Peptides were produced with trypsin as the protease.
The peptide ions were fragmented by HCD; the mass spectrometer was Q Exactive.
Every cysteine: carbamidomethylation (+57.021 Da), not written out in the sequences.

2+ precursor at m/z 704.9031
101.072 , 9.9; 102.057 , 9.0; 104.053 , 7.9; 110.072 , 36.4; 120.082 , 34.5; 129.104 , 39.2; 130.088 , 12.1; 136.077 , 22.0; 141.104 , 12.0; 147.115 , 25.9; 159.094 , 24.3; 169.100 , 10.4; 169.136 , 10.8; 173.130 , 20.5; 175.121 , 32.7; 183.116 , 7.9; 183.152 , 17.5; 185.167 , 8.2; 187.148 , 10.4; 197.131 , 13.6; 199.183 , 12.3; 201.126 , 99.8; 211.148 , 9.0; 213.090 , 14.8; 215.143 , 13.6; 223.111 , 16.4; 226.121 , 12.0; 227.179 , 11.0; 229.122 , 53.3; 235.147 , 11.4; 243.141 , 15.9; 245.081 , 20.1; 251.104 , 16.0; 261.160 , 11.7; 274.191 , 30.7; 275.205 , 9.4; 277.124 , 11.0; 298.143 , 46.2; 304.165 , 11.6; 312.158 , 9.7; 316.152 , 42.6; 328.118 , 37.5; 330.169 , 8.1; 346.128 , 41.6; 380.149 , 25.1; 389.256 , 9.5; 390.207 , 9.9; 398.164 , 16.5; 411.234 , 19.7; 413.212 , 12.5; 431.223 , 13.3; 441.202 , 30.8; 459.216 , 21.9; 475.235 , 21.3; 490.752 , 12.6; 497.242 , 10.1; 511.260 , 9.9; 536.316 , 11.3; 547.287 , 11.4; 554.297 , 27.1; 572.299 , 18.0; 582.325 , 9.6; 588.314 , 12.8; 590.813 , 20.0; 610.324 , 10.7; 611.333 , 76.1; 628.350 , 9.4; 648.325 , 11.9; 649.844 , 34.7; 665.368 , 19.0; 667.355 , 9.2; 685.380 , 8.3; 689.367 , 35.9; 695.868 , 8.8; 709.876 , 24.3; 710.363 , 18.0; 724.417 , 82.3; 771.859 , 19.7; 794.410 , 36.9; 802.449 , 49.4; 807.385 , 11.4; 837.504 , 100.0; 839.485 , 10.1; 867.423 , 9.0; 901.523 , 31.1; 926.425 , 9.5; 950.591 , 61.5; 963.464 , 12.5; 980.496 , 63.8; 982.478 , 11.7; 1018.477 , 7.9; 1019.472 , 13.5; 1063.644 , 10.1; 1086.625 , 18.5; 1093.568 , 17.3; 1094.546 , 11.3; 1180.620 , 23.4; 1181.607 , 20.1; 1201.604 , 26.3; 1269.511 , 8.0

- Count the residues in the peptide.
  Its length is 12 residues.

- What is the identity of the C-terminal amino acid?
  Arginine [R].

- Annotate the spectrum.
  {"175.121": "y1 +R", "304.165": "y2 +E", "611.333": "y5 +GHL", "724.417": "y6 +I", "837.504": "y7 +L", "950.591": "y8 +L", "245.081": "b2 +ED", "346.128": "b3 +T", "459.216": "b4 +L", "572.299": "b5 +L", "685.380": "b6 +L", "328.118": "b3-H2O", "441.202": "b4-H2O", "102.057": "a1", "312.158": "int. DTL-H2O", "330.169": "int. DTL", "110.072": "immonium H"}

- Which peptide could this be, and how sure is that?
  * EDTLLLIGHLER 99%

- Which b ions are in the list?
  b2, b3, b4, b5 and b6.